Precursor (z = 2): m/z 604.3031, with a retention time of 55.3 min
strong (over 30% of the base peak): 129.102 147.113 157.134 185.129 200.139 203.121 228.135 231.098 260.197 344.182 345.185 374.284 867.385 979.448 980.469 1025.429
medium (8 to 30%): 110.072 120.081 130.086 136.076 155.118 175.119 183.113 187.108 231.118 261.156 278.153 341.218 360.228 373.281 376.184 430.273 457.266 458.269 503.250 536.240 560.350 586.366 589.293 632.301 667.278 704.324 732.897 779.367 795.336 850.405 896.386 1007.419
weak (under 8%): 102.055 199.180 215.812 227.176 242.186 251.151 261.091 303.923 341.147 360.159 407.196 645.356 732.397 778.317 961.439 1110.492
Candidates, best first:
- NLIYDNVDNK	99%
Modifications: none
Calculated mass: 1206.5881 Da
Matched intensity: 28%
Bonds covered: 7 of 9
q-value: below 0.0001
Source protein: Plakophilin-3 (Pkp3, Q9QY23)
Position in protein: 387-396
Neutral mass: 1206.592 Da
Peaks accounted for:
ion	m/z
y1	147.113
y2	261.156
y3	376.184
y5	589.293
y6	704.324
y7	867.385
y8	980.469
b2	228.135
b3	341.218
y1-18	129.102
y1-17	130.086
a2	200.139
imm(Y)	136.076
Further peaks fit a co-eluting peptide: ALETQMEEMK, charge 2, m/z 605.28; its peaks: b2 185.129, y2 278.153, y3 407.196, y4 536.240, y5 667.278, y6 795.336, y7 896.386, y8 1025.429

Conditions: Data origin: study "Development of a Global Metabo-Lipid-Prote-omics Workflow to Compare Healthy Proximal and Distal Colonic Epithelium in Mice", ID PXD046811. The sample derives from Mus musculus. Sample details: genotype: wild type; health: healthy. The sample was digested using trypsin. Spectra from Q Exactive HF-X, fragmentation method HCD.